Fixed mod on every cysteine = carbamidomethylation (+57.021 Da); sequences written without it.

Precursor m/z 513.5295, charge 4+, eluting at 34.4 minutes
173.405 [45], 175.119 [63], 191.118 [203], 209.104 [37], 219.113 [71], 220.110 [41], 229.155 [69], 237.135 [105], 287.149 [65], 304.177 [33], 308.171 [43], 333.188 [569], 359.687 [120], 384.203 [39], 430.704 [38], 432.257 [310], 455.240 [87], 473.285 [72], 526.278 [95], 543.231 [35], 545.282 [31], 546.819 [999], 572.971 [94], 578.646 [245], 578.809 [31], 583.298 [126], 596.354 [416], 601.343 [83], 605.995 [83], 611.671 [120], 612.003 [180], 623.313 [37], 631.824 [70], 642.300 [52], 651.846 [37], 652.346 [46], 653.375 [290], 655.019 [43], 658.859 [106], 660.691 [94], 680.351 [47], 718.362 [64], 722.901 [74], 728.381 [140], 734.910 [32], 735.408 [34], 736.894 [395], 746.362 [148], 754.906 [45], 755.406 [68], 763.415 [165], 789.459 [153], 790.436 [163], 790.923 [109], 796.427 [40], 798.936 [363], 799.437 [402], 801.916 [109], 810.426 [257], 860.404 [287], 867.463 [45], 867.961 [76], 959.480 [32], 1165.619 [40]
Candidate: AFVHAGYNVFRPIFVGTR
P(correct): 0.99
Other possibilities: none close
Modified residues: none | Molecular formula: C98H143N27O22 | Mass error: -0.6 ppm | Intensity explained: 84% | Cleavages seen: 16 of 17 | Species: Ferrimicrobium acidiphilum | Observed mass: 2050.089 Da
Fragment matches: 175.12 y1 +R | 333.19 y3 +GT | 432.26 y4 +V | 789.46 y7 +PIF | 473.29 y8²⁺ +R | 546.82 y9²⁺ +F | 596.35 y10²⁺ +V | 653.38 y11²⁺ +N | 734.91 y12²⁺ +Y | 763.42 y13²⁺ +G | 798.94 y14²⁺ +A | 867.46 y15²⁺ +H | 578.65 y15³⁺ | 611.67 y16³⁺ +V | 660.69 y17³⁺ +F | 219.11 b2 +AF | 455.24 b4 +VH | 526.28 b5 +A | 583.30 b6 +G | 746.36 b7 +Y | 860.40 b8 +N | 430.70 b8²⁺ | 959.48 b9 +V | 631.82 b11²⁺ +FR | 680.35 b12²⁺ +P | 736.89 b13²⁺ +I | 810.43 b14²⁺ +F | 754.91 y13-NH3²⁺ | 623.31 b11-NH3²⁺ | 728.38 b13-NH3²⁺ | 801.92 b14-NH3²⁺ | 191.12 a2 | 718.36 a7 | 209.10 int HA | 237.14 int VH | 304.18 int FR | 308.17 int VHA | 384.20 int FVH | 612.00 y16³⁺+i | 735.41 y12²⁺+i | 755.41 y13-NH3²⁺+i | 799.44 y14²⁺+i | 867.96 y15²⁺+i

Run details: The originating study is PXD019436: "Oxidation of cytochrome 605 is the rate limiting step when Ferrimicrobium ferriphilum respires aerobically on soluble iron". Derived from Ferrimicrobium acidiphilum DSM 19497. Sample conditions: strain: DSM 19497; material: cells. Digestion was done with trypsin. Fragmentation was carried out by HCD, with Orbitrap Fusion as the instrument.